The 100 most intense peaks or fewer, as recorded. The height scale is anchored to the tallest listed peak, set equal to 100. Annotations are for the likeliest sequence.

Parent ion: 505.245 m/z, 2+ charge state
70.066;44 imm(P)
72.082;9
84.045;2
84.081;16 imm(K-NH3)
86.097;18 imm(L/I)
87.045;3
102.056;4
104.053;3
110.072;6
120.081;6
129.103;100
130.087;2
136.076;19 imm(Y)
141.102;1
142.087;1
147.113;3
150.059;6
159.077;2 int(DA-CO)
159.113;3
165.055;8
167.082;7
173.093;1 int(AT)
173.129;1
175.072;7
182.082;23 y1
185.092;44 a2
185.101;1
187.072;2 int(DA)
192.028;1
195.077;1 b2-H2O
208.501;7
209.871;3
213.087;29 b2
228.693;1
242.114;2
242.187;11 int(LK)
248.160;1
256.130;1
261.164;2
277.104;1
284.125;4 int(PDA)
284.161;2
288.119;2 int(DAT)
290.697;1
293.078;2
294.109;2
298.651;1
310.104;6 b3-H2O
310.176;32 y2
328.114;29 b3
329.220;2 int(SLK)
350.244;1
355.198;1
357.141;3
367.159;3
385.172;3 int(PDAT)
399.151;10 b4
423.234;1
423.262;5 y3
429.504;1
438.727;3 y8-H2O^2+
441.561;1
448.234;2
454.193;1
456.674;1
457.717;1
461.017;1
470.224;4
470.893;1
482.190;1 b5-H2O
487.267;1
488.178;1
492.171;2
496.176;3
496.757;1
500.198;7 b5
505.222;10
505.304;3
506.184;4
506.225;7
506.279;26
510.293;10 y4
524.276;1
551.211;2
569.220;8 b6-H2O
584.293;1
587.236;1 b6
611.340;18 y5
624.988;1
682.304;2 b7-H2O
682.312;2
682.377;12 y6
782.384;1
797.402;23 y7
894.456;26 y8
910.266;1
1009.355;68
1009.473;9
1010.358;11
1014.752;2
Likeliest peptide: DPDATSLKY (confidence 0.99)
Modified residues: none | Intensity explained: 52% | Bond coverage: 8 of 8 | Protein: Chromodomain-helicase-DNA-binding protein 1-like (CHD1L, Q86WJ1) | Protein positions: 711-719 | Species: Homo sapiens | Order not fixed by the main ion series: none

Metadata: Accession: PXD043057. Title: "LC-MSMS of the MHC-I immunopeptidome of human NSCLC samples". Organism: Homo sapiens. Sample details: material: lung tumor tissue; clinical group: non-small cell lung carcinoma; extract: MHC class I immunoprecipitation (W6/32), eluted peptides. Keep in mind that nobody digested this sample with a protease before measuring it. Acquisition was done on orbitrap.